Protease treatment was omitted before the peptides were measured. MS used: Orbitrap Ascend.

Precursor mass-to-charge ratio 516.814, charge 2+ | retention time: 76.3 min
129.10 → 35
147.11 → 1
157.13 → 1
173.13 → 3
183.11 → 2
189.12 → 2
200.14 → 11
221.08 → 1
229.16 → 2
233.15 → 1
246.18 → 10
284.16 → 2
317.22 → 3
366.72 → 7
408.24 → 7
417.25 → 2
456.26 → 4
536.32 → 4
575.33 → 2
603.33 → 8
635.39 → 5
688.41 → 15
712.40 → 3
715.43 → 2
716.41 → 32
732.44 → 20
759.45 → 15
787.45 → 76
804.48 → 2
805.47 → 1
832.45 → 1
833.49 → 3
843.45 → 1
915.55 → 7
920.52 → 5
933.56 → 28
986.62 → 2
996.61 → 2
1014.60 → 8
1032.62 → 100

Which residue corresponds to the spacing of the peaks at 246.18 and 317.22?
Between the peaks lies a gap of 71.04, matching alanine (A), for which the residue mass is 71.04.

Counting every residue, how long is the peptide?
9 residues.

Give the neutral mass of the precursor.
Take the m/z, subtract 1.00728, multiply what remains by 2, and you get 1031.613 Da.

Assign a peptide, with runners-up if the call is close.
{"AIRDFIAKV": "99%"}

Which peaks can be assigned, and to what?
ion	m/z
y2	246.18
y3	317.22
b4	456.26
b5	603.33
b6	716.41
b7	787.45
b8	915.55
y2-NH3	229.16
a2	157.13
a5	575.33
a6	688.41
a7	759.45
parent	1032.62
Likely also present: ISTPVIRTF (2+, m/z 517.31): y4 536.32, y5 635.39, y6 732.44, y7 833.49, y8 920.52